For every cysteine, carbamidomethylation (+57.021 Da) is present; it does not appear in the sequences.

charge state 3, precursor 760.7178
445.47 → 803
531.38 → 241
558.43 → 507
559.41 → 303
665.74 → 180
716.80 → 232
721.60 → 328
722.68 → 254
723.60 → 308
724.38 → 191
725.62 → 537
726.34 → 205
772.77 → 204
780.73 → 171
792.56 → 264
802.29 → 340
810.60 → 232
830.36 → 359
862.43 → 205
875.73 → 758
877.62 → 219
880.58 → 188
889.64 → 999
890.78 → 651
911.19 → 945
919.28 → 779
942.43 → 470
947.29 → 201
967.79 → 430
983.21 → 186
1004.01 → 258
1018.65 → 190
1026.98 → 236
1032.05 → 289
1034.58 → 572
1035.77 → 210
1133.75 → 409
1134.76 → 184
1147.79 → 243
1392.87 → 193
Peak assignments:
ion	m/z
y5	558.43
y6 +Y	721.60
y7 +A	792.56
y8 +P	889.64
y8²⁺	445.47
y9 +E	1018.65
y10 +D	1133.75
y14²⁺	802.29
y15²⁺ +F	875.73
y16²⁺ +S	919.28
y17²⁺ +Q	983.21
y18²⁺ +S	1026.98
b5	531.38
b9	1034.58
b10 +L	1147.79
b14²⁺	780.73
b17²⁺ +YGL	947.29
y8 M+1	890.78
b9 M+1	1035.77
y10 M+1	1134.76
Potential peptides: {"[Formyl]-SLSQSFENLLDEPAYGLIQK": 0.40, "S[Formyl]LSQSFENLLDEPAYGLIQK": 0.25, "SLS[Formyl]QSFENLLDEPAYGLIQK": 0.20, "SLSQS[Formyl]FENLLDEPAYGLIQK": 0.05}
Neutral mass: 2279.132 Da

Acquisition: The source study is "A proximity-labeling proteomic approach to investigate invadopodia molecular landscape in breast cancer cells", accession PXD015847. Sample source (organism): Homo sapiens. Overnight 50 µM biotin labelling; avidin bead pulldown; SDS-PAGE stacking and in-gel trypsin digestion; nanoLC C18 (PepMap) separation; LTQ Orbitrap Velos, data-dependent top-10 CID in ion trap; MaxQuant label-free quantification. Experimental condition: strain: MDA-MB-231; material: cells; extract: avidin pulldown of biotinylated proteins. Proteolysis: trypsin. Instrument of acquisition: LTQ Orbitrap Velos. Low-resolution MS/MS; allow 0.5 m/z on fragment masses.